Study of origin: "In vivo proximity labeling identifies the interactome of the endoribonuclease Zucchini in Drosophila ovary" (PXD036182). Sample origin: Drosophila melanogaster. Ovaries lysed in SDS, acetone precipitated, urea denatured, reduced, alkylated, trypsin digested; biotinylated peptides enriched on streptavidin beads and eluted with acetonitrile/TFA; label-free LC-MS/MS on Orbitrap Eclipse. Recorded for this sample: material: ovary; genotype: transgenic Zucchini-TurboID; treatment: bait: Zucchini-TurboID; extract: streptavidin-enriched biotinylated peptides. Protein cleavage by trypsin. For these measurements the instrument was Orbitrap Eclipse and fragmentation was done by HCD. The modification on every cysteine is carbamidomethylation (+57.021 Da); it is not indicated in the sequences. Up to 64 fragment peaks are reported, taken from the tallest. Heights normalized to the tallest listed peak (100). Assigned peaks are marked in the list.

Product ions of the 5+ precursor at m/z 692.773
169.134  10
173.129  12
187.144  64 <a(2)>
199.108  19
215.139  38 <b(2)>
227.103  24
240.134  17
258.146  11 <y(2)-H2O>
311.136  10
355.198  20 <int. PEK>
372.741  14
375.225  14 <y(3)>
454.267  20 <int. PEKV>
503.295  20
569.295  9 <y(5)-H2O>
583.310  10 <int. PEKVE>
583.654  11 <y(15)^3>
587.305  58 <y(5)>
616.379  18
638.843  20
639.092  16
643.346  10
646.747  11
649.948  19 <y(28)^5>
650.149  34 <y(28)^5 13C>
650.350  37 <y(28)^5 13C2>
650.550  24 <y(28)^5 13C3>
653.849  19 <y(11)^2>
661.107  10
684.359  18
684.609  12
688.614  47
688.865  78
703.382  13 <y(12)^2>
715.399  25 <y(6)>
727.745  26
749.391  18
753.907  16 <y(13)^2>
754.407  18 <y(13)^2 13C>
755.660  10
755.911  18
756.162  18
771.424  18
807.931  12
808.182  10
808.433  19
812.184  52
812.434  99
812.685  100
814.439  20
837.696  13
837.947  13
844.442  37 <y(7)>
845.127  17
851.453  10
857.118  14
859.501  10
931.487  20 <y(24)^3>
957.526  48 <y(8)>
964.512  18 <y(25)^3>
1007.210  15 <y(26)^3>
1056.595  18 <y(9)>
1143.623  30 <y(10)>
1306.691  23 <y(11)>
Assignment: LTPEKVEMATLQRVDNKTVYSVLEKPDVEK - 0.99
Calculated monoisotopic mass: 3458.8331 Da | Bond coverage: 15 of 29 | Protein match: Proteasome subunit alpha type-4 (Prosalpha3, P18053) | Location: 209-238 | Species: Drosophila melanogaster | Neutral mass: 3458.829 Da | Residues whose order the peaks leave open: L1-T2, P3-E4, E7-D15, N16-K17, P26-D27, V28-K30